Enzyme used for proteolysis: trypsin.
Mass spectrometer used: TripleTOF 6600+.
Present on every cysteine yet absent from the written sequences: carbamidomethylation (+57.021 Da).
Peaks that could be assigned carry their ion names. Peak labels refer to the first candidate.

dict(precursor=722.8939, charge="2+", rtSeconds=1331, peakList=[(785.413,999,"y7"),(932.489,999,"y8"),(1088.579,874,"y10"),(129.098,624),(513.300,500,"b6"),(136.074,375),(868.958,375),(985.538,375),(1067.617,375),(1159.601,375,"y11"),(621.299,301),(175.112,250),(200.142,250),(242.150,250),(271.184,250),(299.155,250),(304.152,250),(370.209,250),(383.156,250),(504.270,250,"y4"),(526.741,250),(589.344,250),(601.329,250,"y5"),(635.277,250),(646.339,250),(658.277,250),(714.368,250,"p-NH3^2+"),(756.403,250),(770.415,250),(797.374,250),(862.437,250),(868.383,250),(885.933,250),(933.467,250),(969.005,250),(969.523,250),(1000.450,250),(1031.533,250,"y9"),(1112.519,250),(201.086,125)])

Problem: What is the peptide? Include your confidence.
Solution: LTAAGVFPSPVTER
Confidence in the match: confident, 99%

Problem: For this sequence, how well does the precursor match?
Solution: Theoretical m/z 722.8934; mass error +0.7 ppm.

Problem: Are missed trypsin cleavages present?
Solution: Missed sites: 0.

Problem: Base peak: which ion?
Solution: The peak at m/z 785.413 belongs to y7, i.e. the last 7 residues (PSPVTER), charge 1+.

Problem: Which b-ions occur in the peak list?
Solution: b6.